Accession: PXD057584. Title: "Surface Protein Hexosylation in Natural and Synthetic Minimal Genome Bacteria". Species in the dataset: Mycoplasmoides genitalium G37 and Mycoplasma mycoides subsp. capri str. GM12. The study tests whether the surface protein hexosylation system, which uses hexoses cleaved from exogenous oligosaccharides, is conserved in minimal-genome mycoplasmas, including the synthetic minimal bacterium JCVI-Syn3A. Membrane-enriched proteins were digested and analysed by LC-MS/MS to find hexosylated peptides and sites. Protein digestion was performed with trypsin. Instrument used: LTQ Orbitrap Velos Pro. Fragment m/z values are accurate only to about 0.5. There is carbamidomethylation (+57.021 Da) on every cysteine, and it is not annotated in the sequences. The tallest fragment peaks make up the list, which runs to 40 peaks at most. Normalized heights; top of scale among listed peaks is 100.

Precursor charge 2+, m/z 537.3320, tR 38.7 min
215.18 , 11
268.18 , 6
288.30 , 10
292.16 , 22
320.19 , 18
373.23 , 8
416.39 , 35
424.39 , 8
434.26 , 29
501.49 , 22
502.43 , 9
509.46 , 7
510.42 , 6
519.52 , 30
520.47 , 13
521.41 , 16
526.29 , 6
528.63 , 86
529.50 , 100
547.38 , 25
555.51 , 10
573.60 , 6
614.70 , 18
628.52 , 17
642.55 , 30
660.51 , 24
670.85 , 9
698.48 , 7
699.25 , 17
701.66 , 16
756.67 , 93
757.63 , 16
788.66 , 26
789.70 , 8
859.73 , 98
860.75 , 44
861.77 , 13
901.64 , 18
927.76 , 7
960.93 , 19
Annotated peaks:
  501.49 y5
  614.70 y6 +I
  701.66 y7 +S
  788.66 y8 +S
  859.73 y9 +A
  215.18 b2 +IT
  573.60 b6
  927.76 b10
  555.51 b6-H2O
  528.63 precursor-H2O^2
  502.43 y5 iso1
  789.70 y8 iso1
  860.75 y9 iso1
Proposed peptide: ITASSIGALLK [0.99]
Modifications: none
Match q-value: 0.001